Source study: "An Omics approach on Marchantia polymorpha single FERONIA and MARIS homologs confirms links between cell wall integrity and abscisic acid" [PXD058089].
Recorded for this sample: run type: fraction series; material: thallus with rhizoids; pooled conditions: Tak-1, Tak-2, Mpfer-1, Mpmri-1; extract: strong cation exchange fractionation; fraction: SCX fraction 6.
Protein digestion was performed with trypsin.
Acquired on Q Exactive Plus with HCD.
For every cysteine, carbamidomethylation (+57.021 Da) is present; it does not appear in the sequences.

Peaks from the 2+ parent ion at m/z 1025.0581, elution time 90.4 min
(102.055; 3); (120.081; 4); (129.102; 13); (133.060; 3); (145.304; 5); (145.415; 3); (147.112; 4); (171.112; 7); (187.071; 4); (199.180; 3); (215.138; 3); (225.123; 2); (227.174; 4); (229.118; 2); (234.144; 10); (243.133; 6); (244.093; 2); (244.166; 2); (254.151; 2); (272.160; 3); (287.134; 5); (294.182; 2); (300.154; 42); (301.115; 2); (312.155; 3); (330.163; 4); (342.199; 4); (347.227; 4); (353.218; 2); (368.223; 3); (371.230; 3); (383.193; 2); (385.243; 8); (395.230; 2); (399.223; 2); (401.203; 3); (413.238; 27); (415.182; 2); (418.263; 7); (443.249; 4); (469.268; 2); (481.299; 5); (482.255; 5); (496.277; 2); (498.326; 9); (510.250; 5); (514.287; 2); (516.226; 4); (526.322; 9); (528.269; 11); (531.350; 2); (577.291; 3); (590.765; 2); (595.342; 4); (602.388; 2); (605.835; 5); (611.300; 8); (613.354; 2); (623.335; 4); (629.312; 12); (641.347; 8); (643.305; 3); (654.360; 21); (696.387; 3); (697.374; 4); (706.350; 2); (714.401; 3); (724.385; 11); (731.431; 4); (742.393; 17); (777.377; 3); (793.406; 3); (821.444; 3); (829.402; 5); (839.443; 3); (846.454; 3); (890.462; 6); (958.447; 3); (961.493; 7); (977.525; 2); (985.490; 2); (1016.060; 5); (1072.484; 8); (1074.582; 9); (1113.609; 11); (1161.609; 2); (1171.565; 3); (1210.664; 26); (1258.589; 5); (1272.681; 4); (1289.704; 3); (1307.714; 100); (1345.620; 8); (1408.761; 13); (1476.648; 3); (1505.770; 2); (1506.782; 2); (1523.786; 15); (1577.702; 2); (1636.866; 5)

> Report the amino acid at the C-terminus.
Lysine, symbol K.

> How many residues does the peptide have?
Number of residues: 20.

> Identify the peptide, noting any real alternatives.
1. LGELLDTPPPGLDEAIAISK, very high

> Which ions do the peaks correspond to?
mz,ion
102.055,E immonium
129.102,y1-H2O
147.112,y1
171.112,b2
187.071,GE internal
199.180,LL-CO internal
215.138,EL-CO internal
225.123,EL-H2O internal
227.174,LL internal
229.118,LD internal
234.144,y2
243.133,EL internal
272.160,a3
300.154,b3
312.155,LDT-H2O internal
330.163,LDT internal
342.199,LLD internal
347.227,y3
383.193,PGLD internal
385.243,a4
395.230,b4-H2O
413.238,b4
415.182,GLDE internal
418.263,y4
443.249,LLDT internal
498.326,a5
526.322,b5
531.350,y5
602.388,y6
605.835,y12²⁺
613.354,a6
623.335,b6-H2O
641.347,b6
654.360,y13²⁺
714.401,y7-NH3
724.385,b7-H2O
731.431,y7
742.393,b7
821.444,b8-H2O
839.443,b8
846.454,y8
1113.609,y11
1210.664,y12
1289.704,y13-H2O
1307.714,y13
1408.761,y14
1505.770,y15-H2O
1506.782,y15-H2O isotope
1523.786,y15
1636.866,y16